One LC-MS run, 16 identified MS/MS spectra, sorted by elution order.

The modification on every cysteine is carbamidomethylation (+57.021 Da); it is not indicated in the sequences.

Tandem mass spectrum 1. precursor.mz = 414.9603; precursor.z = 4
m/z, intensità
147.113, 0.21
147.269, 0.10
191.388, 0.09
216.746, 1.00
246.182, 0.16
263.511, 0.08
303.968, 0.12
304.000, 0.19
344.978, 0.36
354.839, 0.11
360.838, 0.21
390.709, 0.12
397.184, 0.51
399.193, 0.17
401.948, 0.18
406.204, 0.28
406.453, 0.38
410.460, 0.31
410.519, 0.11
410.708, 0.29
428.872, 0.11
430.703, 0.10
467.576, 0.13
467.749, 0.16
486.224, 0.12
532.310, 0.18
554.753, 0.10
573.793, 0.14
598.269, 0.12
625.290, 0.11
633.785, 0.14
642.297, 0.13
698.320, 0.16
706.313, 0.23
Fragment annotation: 147.113: y1 | 246.182: y2 | 532.310: y5 | 467.749: y8^2 | 573.793: y10^2 | 430.703: b7^2 | 642.297: b11^2 | 390.709: y7-NH3^2 | 397.184: b3-NH3 | 486.224: b8-NH3^2 | 554.753: b9-NH3^2 | 598.269: b10-NH3^2 | 633.785: b11-NH3^2 | 410.460: p-H2O^4 | 410.708: p-NH3^4
Call: QERPPDHQHSAQVK
Confidence: 99%
Bond coverage: 7 of 13; Order not shown by the fragments: Q1-P4, P5-D6, Q8-H9, S10-A11

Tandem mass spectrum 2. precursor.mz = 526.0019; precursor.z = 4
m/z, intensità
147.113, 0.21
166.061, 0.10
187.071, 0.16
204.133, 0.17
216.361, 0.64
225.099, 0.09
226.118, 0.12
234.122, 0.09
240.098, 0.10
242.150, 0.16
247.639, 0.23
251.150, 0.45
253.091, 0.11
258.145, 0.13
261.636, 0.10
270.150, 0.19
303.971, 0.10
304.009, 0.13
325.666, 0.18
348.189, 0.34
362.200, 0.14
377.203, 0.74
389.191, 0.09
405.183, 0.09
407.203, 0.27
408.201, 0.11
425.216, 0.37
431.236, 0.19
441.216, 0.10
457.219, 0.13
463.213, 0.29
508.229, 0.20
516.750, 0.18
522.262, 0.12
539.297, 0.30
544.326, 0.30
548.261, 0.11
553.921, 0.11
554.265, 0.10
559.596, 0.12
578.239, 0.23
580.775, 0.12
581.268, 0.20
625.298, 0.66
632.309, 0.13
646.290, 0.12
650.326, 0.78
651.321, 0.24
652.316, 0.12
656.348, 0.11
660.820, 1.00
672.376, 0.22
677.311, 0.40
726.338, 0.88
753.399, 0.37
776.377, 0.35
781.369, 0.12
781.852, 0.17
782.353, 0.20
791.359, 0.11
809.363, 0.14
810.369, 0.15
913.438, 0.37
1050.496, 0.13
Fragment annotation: 147.113: y1 | 204.133: y2 | 348.189: y4 | 463.213: y5 | 578.239: y6 | 677.311: y7 | 776.377: y8 | 913.438: y9 | 457.219: y9^2 | 1050.496: y10 | 625.298: y12^2 | 660.820: y13^2 | 726.338: y14^2 | 559.596: y16^3 | 251.150: b2 | 425.216: b4 | 522.262: b5 | 261.636: b5^2 | 650.326: b6 | 325.666: b6^2 | 781.369: b7 | 516.750: y10-H2O^2 | 580.775: y11-H2O^2 | 581.268: y11-NH3^2 | 652.316: y13-NH3^2 | 781.852: y15-NH3^2 | 407.203: b4-H2O | 632.309: b6-H2O | 225.099: internal-HS | 226.118: internal-PQ | 408.201: internal-AAQH | 782.353: y15-NH3^2 13C
Call: LHSSPQMAAQHHVVDDGSGK
Confidence: 99%
Bond coverage: 15 of 19; Protein: Scinderin (SCIN, Q28046); Organism: Bos taurus; Order not shown by the fragments: L1-H2, A9-Q10, G17-S18

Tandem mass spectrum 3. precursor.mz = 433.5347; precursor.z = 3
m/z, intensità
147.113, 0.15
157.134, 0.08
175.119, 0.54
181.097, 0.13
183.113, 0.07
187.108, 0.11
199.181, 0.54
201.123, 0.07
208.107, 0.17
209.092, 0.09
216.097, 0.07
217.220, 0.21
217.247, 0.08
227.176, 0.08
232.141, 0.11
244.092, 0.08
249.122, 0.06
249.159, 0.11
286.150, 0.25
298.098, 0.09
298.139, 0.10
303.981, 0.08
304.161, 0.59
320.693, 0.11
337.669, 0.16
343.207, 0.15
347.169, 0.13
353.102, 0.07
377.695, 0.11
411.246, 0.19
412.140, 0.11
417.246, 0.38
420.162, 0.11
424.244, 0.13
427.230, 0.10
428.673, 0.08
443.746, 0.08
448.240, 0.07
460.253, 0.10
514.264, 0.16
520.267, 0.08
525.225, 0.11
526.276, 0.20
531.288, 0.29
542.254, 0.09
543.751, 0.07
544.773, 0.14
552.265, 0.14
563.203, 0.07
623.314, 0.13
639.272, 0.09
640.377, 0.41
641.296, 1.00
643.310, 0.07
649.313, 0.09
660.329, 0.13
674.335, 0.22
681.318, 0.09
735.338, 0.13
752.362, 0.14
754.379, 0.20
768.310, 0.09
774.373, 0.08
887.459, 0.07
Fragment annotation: 175.119: y1 | 304.161: y2 | 417.246: y3 | 531.288: y4 | 660.329: y5 | 774.373: y6 | 887.459: y7 | 412.140: b3 | 525.225: b4 | 639.272: b5 | 768.310: b6 | 286.150: y2-H2O | 514.264: y4-NH3 | 643.310: y5-NH3
Call: NCHLNENIER
Confidence: 99%
Bond coverage: 7 of 9; Protein: Isopentenyl-diphosphate Delta-isomerase 1 (IDI1, Q1LZ95); Organism: Bos taurus; Order not shown by the fragments: N1-H3
Looks chimeric with: LIDDVHR [z=2] - 227.176: b2 | 411.246: y3 | 526.276: y4 | 641.296: y5 | 754.379: y6

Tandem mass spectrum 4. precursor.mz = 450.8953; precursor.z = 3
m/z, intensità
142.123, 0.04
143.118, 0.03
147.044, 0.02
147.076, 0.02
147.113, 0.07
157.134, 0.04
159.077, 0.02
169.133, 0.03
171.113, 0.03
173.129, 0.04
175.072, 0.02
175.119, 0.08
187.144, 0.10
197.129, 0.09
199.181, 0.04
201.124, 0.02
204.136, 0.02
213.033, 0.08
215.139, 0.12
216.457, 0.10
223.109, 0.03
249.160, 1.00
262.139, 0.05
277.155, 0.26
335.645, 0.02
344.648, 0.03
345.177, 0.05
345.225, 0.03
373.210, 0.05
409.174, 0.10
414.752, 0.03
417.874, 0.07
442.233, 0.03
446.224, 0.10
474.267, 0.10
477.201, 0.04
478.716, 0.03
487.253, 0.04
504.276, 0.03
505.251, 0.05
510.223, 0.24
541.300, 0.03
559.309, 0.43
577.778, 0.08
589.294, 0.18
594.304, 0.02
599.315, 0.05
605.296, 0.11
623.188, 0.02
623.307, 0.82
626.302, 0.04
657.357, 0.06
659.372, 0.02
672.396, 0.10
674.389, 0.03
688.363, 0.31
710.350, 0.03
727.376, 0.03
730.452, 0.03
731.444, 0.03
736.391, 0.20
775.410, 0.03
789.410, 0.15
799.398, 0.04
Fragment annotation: 147.113: y1 | 262.139: y2 | 409.174: y3 | 775.410: y6 | 577.778: y9^2 | 626.302: y10^2 | 417.874: y10^3 | 197.129: b2 | 345.177: y3-CH4SO | 594.304: y10-CH4SO^2 | 169.133: a2
Call: VPSYEPLRM(+15.99)DK
Confidence: 90%
Bond coverage: 6 of 10; Protein: 5'-nucleotidase (NT5E, Q05927); Organism: Bos taurus; Order not shown by the fragments: S3-E5, P6-R8

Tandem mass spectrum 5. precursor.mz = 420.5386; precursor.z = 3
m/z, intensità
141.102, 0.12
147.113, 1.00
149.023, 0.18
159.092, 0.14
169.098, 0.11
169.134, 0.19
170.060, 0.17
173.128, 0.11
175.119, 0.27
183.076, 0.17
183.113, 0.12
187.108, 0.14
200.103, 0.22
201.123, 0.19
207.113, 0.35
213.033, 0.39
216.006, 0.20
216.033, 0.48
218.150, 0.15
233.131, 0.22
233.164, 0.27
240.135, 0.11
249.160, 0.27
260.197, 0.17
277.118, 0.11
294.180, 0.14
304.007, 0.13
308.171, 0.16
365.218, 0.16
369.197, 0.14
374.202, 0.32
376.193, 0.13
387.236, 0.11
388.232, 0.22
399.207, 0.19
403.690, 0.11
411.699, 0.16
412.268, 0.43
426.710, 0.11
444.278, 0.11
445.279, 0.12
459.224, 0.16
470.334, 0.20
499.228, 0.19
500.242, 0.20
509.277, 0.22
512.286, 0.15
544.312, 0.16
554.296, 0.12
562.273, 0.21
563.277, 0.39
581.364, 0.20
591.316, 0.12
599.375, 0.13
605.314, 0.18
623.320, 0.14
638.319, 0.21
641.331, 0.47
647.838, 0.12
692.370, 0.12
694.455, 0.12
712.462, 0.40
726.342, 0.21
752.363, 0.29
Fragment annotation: 147.113: y1 | 509.277: y4 | 638.319: y5 | 369.197: y6^2 | 426.710: y7^2 | 500.242: y8^2 | 445.279: y4-CH4SO | 459.224: b4-CH4SO | 233.131: a2 | 399.207: p-CH4SO^3
Call: M(+15.99)IFDVESM(+15.99)KK
Confidence: 99%
Bond coverage: 6 of 9; Protein: Poly [ADP-ribose] polymerase 1 (PARP1, P18493); Organism: Bos taurus; Order not shown by the fragments: M1-I2, S7-K9

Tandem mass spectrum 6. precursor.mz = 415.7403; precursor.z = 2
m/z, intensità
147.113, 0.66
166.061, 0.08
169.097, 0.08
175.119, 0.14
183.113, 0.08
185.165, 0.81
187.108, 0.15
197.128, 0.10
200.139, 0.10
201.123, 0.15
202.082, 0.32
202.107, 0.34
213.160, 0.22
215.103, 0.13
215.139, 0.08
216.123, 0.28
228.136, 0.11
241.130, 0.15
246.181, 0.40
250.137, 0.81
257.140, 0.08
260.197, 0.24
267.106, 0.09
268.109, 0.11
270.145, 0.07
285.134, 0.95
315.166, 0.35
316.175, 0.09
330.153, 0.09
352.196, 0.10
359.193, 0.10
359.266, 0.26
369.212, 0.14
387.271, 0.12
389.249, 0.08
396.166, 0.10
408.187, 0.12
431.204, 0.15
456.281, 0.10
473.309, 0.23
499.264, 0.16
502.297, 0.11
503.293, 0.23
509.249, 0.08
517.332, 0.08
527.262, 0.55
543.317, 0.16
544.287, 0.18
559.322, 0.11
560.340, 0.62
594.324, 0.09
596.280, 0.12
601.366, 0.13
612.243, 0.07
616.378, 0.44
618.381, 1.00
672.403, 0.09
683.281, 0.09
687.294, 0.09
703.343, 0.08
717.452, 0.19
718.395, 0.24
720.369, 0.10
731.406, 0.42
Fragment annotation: 175.119: y1 | 389.249: y3 | 503.293: y4 | 616.378: y5 | 731.406: y6 | 215.103: b2 | 187.108: a2
Call: VDLNTLR
Confidence: 90%
Bond coverage: 5 of 6; Order not shown by the fragments: T5-L6

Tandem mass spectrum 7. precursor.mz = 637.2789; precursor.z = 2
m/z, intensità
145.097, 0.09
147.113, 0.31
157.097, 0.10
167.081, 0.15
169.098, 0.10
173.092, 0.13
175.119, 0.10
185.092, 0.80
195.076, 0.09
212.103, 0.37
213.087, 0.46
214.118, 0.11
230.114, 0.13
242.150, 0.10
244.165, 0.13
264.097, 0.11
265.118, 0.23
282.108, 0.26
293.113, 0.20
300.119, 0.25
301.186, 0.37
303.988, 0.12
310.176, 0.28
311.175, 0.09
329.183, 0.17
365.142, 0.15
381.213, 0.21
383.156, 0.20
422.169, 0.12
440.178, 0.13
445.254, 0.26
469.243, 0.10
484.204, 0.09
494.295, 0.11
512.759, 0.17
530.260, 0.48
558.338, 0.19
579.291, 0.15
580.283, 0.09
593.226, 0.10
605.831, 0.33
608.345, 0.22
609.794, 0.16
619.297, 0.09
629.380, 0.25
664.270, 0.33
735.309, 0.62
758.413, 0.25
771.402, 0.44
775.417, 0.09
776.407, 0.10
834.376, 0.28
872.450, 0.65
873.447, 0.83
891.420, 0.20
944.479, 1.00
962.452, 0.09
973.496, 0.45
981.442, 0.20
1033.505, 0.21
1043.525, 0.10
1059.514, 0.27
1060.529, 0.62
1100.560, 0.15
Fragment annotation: 175.119: y1 | 593.226: y4 | 664.270: y5 | 735.309: y6 | 834.376: y7 | 981.442: y8 | 293.113: b2 | 440.178: b3 | 422.169: b3-H2O | 265.118: a2
Call: EYFVAAEECR
Confidence: 90%
Bond coverage: 6 of 9; Protein: procollagen-proline 3-dioxygenase (P3H1, A4FUY3); Organism: Bos taurus; Order not shown by the fragments: E1-Y2, E7-C9
Looks chimeric with: DPSTTYNLAYK [z=2] - 147.113: y1 | 213.087: b2 | 300.119: b3 | 310.176: y2 | 381.213: y3 | 494.295: y4 | 771.402: y6 | 872.450: y7 | 973.496: y8 | 1060.529: y9

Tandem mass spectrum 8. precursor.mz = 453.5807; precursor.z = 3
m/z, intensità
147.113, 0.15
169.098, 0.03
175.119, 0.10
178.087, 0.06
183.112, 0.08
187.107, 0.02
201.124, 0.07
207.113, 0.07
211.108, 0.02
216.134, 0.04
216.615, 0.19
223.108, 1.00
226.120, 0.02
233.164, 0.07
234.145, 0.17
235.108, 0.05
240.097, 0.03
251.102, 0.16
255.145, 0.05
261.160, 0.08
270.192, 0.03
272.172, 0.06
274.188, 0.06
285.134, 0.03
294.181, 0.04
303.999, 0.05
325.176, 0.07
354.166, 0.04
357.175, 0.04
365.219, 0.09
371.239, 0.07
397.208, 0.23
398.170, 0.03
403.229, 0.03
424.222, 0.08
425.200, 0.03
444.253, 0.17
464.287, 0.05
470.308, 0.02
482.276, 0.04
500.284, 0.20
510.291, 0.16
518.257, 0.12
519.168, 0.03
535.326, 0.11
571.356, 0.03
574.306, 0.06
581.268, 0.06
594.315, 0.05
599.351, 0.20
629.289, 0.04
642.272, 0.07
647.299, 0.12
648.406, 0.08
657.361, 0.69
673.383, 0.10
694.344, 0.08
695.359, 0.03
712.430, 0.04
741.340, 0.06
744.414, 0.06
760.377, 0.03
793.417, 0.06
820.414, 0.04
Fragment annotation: 175.119: y1 | 274.188: y2 | 403.229: y3 | 518.257: y4 | 647.299: y5 | 760.377: y6 | 270.192: b2 | 470.308: b4 | 599.351: b5 | 712.430: b6 | 629.289: y5-H2O | 571.356: a5
Call: IRVTELEDEVR
Confidence: 90%
Bond coverage: 8 of 10; Protein: WD repeat-containing protein 18 (WDR18, Q3SZD4); Organism: Bos taurus; Order not shown by the fragments: I1-R2, V3-T4

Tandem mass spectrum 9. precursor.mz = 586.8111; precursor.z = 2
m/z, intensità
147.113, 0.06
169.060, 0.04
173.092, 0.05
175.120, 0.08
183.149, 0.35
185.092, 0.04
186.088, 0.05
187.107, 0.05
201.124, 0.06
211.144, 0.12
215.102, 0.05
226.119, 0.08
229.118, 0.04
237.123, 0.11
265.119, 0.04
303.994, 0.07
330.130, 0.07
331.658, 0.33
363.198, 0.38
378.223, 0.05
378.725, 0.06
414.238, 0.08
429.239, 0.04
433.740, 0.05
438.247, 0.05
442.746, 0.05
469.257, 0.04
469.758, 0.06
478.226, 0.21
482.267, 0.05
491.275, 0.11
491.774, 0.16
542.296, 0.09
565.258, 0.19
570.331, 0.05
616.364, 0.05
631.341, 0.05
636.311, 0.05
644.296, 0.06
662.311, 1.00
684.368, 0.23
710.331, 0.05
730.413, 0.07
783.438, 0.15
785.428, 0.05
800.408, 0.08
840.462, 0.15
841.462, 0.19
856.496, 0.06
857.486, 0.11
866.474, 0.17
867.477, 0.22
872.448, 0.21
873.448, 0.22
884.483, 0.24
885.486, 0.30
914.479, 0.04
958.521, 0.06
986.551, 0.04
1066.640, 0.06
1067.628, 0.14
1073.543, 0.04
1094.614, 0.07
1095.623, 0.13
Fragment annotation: 147.113: y1 | 631.341: y5 | 730.413: y6 | 958.521: y8 | 1073.543: y9 | 215.102: b2 | 330.130: b3 | 187.107: a2
Call: VDDLVEQLNK
Confidence: 90%
Bond coverage: 6 of 9; Protein: Thyroid hormone receptor interactor 11 (TRIP11, A0A3Q1MQ84); Organism: Bos taurus; Order not shown by the fragments: E6-N9
Looks chimeric with: IGRIEDVTPIPSDSTR [z=3] - 175.120: y1 | 363.198: y3 | 478.226: y4 | 565.258: y5 | 662.311: y6 | 684.368: b6 | 783.438: b7 | 872.448: y8 | 884.483: b8 | 1094.614: b10

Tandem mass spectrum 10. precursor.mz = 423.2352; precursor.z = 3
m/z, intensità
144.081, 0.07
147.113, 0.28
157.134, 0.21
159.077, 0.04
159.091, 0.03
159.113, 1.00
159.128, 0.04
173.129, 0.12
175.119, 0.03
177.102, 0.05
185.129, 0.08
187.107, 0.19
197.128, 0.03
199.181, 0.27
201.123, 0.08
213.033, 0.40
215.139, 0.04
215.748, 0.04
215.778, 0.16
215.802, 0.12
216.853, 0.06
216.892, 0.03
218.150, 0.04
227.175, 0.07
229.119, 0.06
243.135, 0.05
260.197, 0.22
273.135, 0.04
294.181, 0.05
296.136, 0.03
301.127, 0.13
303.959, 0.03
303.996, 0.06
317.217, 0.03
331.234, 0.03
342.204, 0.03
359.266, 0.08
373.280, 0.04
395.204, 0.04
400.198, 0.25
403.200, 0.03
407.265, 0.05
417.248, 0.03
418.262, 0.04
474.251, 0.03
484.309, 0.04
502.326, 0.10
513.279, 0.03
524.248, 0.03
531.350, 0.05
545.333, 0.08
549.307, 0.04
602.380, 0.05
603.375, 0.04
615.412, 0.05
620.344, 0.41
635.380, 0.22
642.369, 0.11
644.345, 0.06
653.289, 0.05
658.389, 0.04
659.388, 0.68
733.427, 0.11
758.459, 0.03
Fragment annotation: 147.113: y1 | 260.197: y2 | 373.280: y3 | 502.326: y4 | 615.412: y5 | 159.077: b2 | 296.136: b3 | 395.204: b4 | 524.248: b5 | 653.289: b6 | 484.309: y4-H2O
Call: ASHVEELELLK
Confidence: 90%
Bond coverage: 9 of 10; Protein: Pericentrin (PCNT, E1BKZ0); Organism: Bos taurus; Order not shown by the fragments: A1-S2

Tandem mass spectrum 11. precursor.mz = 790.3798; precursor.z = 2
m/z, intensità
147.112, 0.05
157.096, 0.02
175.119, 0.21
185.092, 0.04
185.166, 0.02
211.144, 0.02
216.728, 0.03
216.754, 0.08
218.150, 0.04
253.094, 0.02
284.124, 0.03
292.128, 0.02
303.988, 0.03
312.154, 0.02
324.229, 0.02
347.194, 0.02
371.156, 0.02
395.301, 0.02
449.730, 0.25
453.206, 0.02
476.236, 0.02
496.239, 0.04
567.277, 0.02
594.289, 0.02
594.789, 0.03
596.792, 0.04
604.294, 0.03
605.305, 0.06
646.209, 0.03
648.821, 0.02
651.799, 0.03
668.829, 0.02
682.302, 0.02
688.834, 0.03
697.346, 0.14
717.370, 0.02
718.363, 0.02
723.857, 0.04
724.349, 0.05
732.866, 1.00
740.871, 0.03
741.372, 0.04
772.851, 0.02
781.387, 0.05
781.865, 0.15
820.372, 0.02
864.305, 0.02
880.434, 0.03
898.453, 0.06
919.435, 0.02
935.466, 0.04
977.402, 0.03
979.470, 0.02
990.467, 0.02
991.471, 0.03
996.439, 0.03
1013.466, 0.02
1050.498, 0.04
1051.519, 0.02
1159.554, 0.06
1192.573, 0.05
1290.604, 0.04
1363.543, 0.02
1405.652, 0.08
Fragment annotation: 175.119: y1 | 453.206: y3 | 898.453: y7 | 449.730: y7^2 | 605.305: y10^2 | 648.821: y11^2 | 697.346: y12^2 | 732.866: y13^2 | 284.124: b3 | 371.156: b4 | 567.277: b6 | 682.302: b7 | 1290.604: b12 | 880.434: y7-H2O | 1192.573: y10-NH3 | 596.792: y10-NH3^2 | 688.834: y12-NH3^2 | 723.857: y13-H2O^2 | 724.349: y13-NH3^2 | 781.865: p-NH3^2 | 157.096: internal-PS-CO | 185.092: internal-PS | 312.154: internal-PVD | 496.239: internal-PSPVD
Call: DAPSPVDAAFRYDR
Confidence: 99%
Bond coverage: 9 of 13; Protein: Hemopexin (HPX, Q3SZV7); Organism: Bos taurus; Order not shown by the fragments: P5-V6, A8-R11

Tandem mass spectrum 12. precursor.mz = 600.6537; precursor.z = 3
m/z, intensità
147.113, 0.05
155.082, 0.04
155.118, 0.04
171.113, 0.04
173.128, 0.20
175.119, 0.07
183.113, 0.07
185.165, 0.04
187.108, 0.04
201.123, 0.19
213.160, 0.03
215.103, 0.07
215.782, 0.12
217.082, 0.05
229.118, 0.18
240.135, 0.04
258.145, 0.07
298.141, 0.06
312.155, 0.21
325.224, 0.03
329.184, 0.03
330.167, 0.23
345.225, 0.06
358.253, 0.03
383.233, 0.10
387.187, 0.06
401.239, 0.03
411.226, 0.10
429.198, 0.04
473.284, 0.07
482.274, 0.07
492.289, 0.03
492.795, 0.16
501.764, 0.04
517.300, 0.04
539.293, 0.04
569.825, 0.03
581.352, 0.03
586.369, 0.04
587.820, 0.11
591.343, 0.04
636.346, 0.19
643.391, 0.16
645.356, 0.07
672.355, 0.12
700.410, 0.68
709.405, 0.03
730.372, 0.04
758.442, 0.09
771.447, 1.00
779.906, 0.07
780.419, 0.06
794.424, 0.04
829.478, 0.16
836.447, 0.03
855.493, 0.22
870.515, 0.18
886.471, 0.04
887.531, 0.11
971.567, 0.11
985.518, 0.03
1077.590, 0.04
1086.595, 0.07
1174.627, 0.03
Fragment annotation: 175.119: y1 | 581.352: y5 | 709.405: y6 | 1077.590: y10 | 539.293: y10^2 | 1174.627: y11 | 587.820: y11^2 | 636.346: y12^2 | 836.447: y16^2
Call: QALDTPPPEAAQVLGHR
Confidence: 90%
Bond coverage: 7 of 16; Protein: Mitochondrial potassium channel ATP-binding subunit (ABCB8, G3MYQ9); Organism: Bos taurus; Order not shown by the fragments: A2-T5, P8-A11, V13-H16

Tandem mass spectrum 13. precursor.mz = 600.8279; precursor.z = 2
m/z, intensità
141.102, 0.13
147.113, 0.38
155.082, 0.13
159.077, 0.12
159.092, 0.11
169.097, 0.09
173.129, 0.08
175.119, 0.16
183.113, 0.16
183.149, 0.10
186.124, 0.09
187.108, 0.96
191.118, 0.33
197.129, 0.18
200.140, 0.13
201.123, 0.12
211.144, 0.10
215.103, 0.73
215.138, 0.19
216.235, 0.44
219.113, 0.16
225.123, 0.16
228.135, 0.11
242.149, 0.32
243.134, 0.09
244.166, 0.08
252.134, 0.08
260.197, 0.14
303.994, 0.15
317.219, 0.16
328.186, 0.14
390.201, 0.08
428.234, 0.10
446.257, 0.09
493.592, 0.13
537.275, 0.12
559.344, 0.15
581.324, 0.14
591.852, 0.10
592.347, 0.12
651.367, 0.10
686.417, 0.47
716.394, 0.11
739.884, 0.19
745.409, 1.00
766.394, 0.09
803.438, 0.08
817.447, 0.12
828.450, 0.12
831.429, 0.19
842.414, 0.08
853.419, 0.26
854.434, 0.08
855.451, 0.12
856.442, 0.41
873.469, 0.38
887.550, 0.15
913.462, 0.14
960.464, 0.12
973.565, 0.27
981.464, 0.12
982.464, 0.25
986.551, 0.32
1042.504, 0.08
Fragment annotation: 147.113: y1 | 317.219: y3 | 446.257: y4 | 559.344: y5 | 745.409: y7 | 873.469: y8 | 986.551: y9 | 215.103: b2 | 328.186: b3 | 855.451: y8-H2O | 856.442: y8-NH3 | 428.234: y8-H2O^2 | 187.108: a2
Call: DVLQGELEAVK
Confidence: 99%
Bond coverage: 7 of 10; Protein: C-Jun-amino-terminal kinase-interacting protein 4 (SPAG9, A0A3Q1NAH5); Organism: Bos taurus; Order not shown by the fragments: D1-V2, G5-E6, A9-V10

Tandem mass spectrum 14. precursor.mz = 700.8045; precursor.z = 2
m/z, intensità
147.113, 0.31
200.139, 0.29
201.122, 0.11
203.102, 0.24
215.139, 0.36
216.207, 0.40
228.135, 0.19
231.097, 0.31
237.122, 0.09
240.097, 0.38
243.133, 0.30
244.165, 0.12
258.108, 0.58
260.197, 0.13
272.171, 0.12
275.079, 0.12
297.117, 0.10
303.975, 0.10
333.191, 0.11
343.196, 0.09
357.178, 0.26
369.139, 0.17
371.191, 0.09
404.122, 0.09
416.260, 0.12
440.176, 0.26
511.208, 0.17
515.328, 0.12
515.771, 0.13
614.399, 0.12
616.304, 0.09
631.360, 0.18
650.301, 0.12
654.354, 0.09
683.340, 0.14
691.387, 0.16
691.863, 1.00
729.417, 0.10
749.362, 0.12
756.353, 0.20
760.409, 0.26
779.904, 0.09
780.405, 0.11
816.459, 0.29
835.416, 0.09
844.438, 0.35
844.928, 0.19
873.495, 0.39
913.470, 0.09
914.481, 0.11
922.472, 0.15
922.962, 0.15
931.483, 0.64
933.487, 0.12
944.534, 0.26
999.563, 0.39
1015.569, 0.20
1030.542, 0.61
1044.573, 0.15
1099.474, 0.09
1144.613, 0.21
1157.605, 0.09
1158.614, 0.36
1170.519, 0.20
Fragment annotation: 147.113: y1 | 333.191: y2 | 1099.474: y8 | 1170.519: y9 | 231.097: b2 | 203.102: a2
Call: TEADMEEYVWK
Confidence: 90%
Bond coverage: 4 of 10; Protein: Small ribosomal subunit protein mS35 (MRPS35, Q2YDF6); Organism: Bos taurus; Order not shown by the fragments: T1-E2, D4-V9

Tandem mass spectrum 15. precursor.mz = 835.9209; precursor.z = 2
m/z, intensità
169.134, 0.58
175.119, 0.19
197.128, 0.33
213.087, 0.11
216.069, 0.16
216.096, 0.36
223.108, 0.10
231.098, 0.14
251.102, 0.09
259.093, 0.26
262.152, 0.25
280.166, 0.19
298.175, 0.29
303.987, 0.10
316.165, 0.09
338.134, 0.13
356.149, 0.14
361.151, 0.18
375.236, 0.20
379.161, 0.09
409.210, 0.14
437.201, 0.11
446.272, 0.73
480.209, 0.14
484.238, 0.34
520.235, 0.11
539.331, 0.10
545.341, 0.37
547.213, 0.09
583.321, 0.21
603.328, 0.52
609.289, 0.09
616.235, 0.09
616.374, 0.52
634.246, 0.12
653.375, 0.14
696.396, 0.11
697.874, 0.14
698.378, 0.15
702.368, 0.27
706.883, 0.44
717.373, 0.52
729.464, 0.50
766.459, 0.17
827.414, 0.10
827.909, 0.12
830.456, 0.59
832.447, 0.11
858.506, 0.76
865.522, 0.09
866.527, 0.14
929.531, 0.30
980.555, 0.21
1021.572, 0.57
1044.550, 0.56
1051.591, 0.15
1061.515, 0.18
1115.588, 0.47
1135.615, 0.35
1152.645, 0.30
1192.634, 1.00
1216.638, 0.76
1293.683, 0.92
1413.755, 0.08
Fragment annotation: 175.119: y1 | 603.328: y5 | 717.373: y6 | 830.456: y7 | 929.531: y8 | 1044.550: y9 | 1115.588: y10 | 1216.638: y11 | 706.883: y13^2 | 259.093: b2 | 356.149: b3 | 539.331: y5-CH4SO | 653.375: y6-CH4SO | 766.459: y7-CH4SO | 865.522: y8-CH4SO | 980.555: y9-CH4SO | 1051.591: y10-CH4SO | 1152.645: y11-CH4SO | 697.874: y13-H2O^2 | 338.134: b3-H2O | 437.201: b4-H2O | 609.289: b6-H2O | 231.098: a2 | 827.414: p-NH3^2 | 280.166: internal-PVT-H2O | 298.175: internal-PVT | 484.238: internal-PVTAD | 698.378: y13-H2O^2 13C | 827.909: p-NH3^2 13C
Call: EEPVTADVINPM(+15.99)ALR
Confidence: 90%
Bond coverage: 10 of 14; Protein: Spliceosome associated factor 1, recruiter of U4/U6.U5 tri-snRNP (SART1, F1MZ21); Organism: Bos taurus; Order not shown by the fragments: P11-L14
Looks chimeric with: YSQTGNYELAVALSR [z=2] - 251.102: b2 | 262.152: y2 | 375.236: y3 | 379.161: b3 | 446.272: y4 | 480.209: b4 | 545.341: y5 | 616.374: y6 | 729.464: y7 | 858.506: y8 | 1021.572: y9 | 1135.615: y10 | 1192.634: y11 | 1293.683: y12

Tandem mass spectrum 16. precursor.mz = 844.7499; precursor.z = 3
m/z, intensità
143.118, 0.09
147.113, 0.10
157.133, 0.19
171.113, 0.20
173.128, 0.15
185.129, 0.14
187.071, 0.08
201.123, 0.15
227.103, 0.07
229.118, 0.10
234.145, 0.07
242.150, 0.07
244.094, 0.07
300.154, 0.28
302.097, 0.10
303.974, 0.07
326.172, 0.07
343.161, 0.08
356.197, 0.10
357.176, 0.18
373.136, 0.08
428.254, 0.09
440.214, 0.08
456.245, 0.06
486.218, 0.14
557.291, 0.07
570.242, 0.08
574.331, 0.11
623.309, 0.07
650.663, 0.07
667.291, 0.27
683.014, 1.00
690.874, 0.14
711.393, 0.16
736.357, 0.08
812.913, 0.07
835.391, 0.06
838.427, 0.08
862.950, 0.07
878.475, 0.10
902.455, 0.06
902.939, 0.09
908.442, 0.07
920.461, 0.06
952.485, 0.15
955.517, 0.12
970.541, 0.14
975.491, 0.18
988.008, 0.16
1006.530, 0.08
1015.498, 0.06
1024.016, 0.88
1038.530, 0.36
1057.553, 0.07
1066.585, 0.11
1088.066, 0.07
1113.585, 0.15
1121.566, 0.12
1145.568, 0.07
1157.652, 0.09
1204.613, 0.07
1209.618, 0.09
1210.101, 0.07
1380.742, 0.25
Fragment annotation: 574.331: y6 | 711.393: y7 | 356.197: y7^2 | 955.517: y9 | 1113.585: y11 | 557.291: y11^2 | 1380.742: y14 | 690.874: y14^2 | 812.913: y16^2 | 975.491: y19^2 | 1024.016: y20^2 | 185.129: b2 | 300.154: b3 | 486.218: b5 | 908.442: b9 | 1015.498: b20^2 | 157.133: a2 | 302.097: internal-DAD | 326.172: internal-PEV | 570.242: internal-PEVED | 667.291: internal-PPEVED
Call: ALDADPPEVEDPAVSAMLHAVAASR
Confidence: 90%
Bond coverage: 11 of 24; Protein: Coiled-coil domain containing 97 (CCDC97, A0AAA9TZZ2); Organism: Bos taurus; Order not shown by the fragments: A1-L2, A4-D5, P7-V9, E10-D11, P12-V14, S15-A16, M17-L18, V21-R25
Looks chimeric with: LGADVTAVEFLGHVGGVGIDM(+15.99)EISK [z=3] - 147.113: y1 | 171.113: b2 | 234.145: y2 | 242.150: b3 | 357.176: b4 | 456.245: b5 | 623.309: y5

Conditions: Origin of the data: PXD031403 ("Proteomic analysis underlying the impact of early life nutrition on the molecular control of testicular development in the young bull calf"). organism=Bos taurus. Holstein bull calves were fed a high or moderate plane of nutrition for the first 12 weeks of life. Testes parenchyma proteomes were compared to see how early life nutrition affects testicular development. Digested with trypsin. Mass spectrometer Q Exactive, fragmentation HCD.